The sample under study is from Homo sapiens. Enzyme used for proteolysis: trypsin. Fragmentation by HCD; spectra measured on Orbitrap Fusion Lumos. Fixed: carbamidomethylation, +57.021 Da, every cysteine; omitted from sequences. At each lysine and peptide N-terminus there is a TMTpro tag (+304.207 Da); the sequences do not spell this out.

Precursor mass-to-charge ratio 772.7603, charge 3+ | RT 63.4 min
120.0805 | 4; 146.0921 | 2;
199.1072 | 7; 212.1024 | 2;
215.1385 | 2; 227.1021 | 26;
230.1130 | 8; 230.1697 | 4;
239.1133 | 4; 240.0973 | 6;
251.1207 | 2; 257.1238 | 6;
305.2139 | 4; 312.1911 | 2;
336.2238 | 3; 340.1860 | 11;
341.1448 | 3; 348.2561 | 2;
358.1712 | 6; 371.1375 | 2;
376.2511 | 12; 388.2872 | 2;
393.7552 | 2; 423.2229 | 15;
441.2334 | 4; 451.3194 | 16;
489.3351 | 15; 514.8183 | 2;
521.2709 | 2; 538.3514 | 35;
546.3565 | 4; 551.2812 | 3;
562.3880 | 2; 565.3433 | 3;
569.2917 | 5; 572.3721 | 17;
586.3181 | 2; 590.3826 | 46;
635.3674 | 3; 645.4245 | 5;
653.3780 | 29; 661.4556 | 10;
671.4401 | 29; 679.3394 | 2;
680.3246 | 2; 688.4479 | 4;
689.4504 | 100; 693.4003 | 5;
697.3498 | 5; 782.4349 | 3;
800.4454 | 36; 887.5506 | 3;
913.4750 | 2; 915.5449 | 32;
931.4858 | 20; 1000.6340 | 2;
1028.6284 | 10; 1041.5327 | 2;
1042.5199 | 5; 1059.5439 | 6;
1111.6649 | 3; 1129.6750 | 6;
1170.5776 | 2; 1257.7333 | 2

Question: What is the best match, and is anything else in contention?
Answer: {"ALTVPELTQQMFDSK": "firm, 99%"}

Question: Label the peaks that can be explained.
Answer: 451.32 = y_1, 538.35 = y_2, 653.38 = y_3, 800.45 = y_4, 931.49 = y_5, 1059.54 = y_6, 376.25 = b_1, 489.34 = b_2, 590.38 = b_3, 689.45 = b_4, 915.54 = b_6, 1028.63 = b_7, 1129.68 = b_8, 1257.73 = b_9, 635.37 = y_3-H2O, 782.43 = y_4-H2O, 913.48 = y_5-H2O, 1041.53 = y_6-H2O, 1042.52 = y_6-NH3, 521.27 = y_6-H2O 2+, 1170.58 = y_7-NH3, 572.37 = b_3-H2O, 671.44 = b_4-H2O, 1111.66 = b_8-H2O, 348.26 = a_1, 562.39 = a_3, 661.46 = a_4, 887.55 = a_6, 1000.63 = a_7, 199.11 = int. PE-CO, 212.10 = int. TQ-H2O, 215.14 = int. LT, 227.10 = int. PE, 230.11 = int. TQ, 257.12 = int. QQ, 340.19 = int. PEL, 358.17 = int. TQQ, 441.23 = int. PELT, 569.29 = int. PELTQ, 697.35 = int. PELTQQ, 120.08 = Imm-F, 305.21 = intact tag

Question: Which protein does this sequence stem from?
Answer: Tubulin beta-2A chain (TUBB2A, Q13885), residues 283 to 297; it is shared, with other genes numbering 1.

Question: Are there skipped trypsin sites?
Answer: The peptide contains none.

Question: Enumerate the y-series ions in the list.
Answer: y1, y2, y3, y4, y5 and y6.